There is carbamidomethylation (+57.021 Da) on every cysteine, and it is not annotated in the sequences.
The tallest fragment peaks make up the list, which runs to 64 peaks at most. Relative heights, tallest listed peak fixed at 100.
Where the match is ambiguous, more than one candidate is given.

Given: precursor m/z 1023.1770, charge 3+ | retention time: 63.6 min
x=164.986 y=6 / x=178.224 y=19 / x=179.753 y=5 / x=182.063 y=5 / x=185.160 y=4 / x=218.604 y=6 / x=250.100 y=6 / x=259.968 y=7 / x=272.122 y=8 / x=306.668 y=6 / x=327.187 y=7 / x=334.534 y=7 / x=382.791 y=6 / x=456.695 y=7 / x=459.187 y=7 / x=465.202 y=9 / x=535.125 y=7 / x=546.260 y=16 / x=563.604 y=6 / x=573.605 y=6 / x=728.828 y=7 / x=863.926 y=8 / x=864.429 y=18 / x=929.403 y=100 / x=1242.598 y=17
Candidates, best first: {"VDGLGVSGSEVVIDGDNLVITVPGNDGNEAR": "60%"}
Observed mass: 3066.509 Da
Fragment ions: 272.12 is b3+; 456.70 is y9-NH3++; 465.20 is y9++; 546.26 is y5+; 929.40 is y9+; 1242.60 is y12+

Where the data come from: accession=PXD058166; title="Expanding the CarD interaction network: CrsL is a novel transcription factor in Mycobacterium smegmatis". The material is from Mycolicibacterium smegmatis. Recorded for this sample: material: cells; genotype: wild type (untagged); time: stationary phase (24 h); medium: Middlebrook 7H9 with 0.2% glycerol and 0.05% Tween 80; extract: anti-FLAG immunoprecipitation eluate. Digested with trypsin. Instrument: Orbitrap Fusion Lumos (fragmentation by HCD).